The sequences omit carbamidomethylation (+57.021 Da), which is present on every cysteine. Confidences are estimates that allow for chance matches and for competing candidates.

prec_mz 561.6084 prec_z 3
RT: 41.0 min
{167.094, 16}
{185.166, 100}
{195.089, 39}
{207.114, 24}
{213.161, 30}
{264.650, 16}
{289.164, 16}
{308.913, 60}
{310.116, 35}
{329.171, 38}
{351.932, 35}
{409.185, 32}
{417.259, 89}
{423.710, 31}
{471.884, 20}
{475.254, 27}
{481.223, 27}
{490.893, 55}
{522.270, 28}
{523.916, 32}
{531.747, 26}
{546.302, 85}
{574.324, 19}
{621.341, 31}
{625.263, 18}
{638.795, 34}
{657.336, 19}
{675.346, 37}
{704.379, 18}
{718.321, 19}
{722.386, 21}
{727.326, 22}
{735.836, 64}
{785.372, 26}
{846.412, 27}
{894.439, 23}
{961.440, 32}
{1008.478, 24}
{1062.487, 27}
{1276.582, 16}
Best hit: IVGHDVTN(deam)GNEEGGRK
Est. probability: 99%
Mods: deamidation on N8; Chemical formula: C68H111N23O27; Theoretical neutral mass: 1681.8020 Da; Precursor mass error: +0.8 ppm; Share of listed intensity explained: 84%; Bonds covered: 12 of 15; Precursor neutral mass: 1681.803 Da
Assigned peaks:
167.09 → int(GH-CO)
185.17 → a2
195.09 → int(GH)
213.16 → b2
264.65 → y5-H2O++
310.12 → int(GHD)
329.17 → y6-H2O++
409.19 → int(VGHD)
417.26 → y4
423.71 → y8++
471.88 → y13+++
481.22 → y9++
490.89 → y14+++
522.27 → b5
523.92 → y15+++
531.75 → y10++
546.30 → y5
621.34 → b6
638.80 → y12++
657.34 → y6-H2O
675.35 → y6
704.38 → b7-H2O
722.39 → b7
727.33 → y14-NH3++
735.84 → y14++
785.37 → y15++
846.41 → y8
894.44 → b9
961.44 → y9
1008.48 → b10
1062.49 → y10
1276.58 → y12

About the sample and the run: The peptides result from digestion with trypsin. Data were collected on Q Exactive.